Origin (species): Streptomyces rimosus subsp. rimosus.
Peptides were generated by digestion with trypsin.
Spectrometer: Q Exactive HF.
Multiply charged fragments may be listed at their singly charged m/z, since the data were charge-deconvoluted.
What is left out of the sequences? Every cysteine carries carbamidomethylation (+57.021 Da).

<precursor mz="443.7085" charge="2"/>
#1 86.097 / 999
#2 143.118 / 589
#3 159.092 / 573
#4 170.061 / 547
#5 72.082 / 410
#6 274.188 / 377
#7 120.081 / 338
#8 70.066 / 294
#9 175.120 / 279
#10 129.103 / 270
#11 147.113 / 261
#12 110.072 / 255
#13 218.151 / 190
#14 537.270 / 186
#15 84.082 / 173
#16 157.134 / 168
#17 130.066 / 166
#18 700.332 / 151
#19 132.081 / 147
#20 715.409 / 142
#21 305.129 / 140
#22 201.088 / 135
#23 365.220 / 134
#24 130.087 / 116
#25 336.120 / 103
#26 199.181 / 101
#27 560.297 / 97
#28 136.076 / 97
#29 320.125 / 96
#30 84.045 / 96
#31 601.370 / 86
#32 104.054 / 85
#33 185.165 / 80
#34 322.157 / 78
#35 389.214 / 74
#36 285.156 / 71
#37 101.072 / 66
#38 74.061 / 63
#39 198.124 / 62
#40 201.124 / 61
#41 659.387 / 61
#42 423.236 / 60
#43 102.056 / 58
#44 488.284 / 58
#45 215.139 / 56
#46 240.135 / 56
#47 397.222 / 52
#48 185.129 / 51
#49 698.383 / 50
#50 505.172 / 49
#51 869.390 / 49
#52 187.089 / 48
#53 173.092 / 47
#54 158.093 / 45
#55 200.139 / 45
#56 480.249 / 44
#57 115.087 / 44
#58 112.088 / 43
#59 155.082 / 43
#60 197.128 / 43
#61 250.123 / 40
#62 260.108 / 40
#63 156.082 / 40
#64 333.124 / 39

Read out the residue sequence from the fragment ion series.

The precursor, m/z 443.7085 with charge state 2+, has neutral mass 885.402 Da.

y series, C-terminal residue first, counted from water plus a proton (19.018):
y1 147.113: +128.095 = K
y2 218.151: +71.038 = A
y3 365.220: +147.069 = F
y4 480.249: +115.029 = D
y5 537.270: +57.021 = G
y6 700.332: +163.062 = Y
Last y ion to whole peptide (MH+): 186.08 = W

The peptide matched here is WYGDFAK; its mass is calculated as 885.402 Da.

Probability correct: 99%
Peak labels: 147.11 is y1, 218.15 is y2, 365.22 is y3, 480.25 is y4, 537.27 is y5, 700.33 is y6, 129.10 is y1-H2O, 130.09 is y1-NH3, 200.14 is y2-H2O, 201.12 is y2-NH3, 322.16 is a2, 320.13 is internal GDF, 336.12 is internal YGD, 84.08 is immonium K-NH3, 120.08 is immonium F, 136.08 is immonium Y, 159.09 is immonium W